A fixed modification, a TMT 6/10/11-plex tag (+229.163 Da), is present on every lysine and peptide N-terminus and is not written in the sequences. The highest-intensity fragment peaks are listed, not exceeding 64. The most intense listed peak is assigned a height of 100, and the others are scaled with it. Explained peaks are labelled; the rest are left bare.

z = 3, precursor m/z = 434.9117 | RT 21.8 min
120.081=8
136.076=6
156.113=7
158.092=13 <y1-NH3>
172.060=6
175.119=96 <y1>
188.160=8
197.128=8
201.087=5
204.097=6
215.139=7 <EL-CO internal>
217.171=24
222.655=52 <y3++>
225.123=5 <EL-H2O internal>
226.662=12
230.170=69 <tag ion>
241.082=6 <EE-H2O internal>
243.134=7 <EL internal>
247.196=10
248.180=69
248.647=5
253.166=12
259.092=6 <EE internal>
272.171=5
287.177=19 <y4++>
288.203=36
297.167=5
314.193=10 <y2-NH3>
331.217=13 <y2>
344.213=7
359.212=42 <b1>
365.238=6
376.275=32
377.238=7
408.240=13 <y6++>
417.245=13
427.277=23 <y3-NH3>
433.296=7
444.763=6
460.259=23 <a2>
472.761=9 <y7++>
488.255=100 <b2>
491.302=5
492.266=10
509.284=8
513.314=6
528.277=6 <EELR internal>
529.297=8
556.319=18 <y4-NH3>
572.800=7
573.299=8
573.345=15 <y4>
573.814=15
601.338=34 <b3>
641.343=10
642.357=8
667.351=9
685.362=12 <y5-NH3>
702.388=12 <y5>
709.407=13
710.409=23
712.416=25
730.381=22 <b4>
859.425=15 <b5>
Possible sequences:
1) EELEELRR - 99%
Mods: only the fixed ones
Calculated mass: 1301.7142 Da
Error: -0.7 ppm
Matched intensity: 58%
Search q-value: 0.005
Source protein: Paramyosin (A0A286QYA2)
Cleavage: one end was not made by the enzyme
Residues the ladder does not order: none

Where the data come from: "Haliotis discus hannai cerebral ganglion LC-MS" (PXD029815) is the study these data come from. The sample under study is from Haliotis discus hannai. Experimental condition: run type: fraction series; material: cerebral ganglion; time of day: 00:00 (group D) and 12:00 (group L) mixed in TMT set. The digest was prepared with trypsin. For these measurements the instrument was LTQ FT and fragmentation was done by HCD.